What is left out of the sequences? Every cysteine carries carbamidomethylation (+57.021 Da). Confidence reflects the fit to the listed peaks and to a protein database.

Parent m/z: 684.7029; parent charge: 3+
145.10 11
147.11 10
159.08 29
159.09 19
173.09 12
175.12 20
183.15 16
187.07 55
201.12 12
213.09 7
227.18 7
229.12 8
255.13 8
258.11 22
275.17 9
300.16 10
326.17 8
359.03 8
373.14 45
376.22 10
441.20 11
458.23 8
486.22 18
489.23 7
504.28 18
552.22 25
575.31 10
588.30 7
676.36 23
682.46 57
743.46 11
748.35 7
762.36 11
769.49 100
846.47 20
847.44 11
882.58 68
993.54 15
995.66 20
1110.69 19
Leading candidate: TASPDYLVVLFGITAGATGAK - 99%
Modified residues: none
Share of listed intensity explained: 20%
Protein: Epithelial splicing regulatory protein 1 (ESRP1, Q6NXG1)
Protein positions: 2-22
Protein's organism: Homo sapiens
Interpreted peaks:
y8	676.36
y10	846.47
y6	504.28
y11	993.54
y2-NH3	201.12
b2	173.09
a2	145.10
y7	575.31
y4	376.22
y1	147.11
y3	275.17
b7	748.35
Likely also present: DAADLLSPLALLR [z=2] - y1 175.12, b2 187.07, b3 258.11, b4 373.14, b5 486.22, y6 682.46, y7 769.49, y8 882.58, y9 995.66, y10 1110.69

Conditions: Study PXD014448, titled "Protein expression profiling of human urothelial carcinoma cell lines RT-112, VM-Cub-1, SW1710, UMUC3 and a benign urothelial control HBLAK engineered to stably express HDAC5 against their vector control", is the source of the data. The sample was taken from Homo sapiens. Recorded for this sample: strain: RT-112; material: cultured cells; genotype: empty vector control; health: urothelial carcinoma; medium: DMEM GlutaMAX with 10% fetal calf serum. The peptides result from digestion with trypsin. Which instrument and fragmentation? Q Exactive and HCD.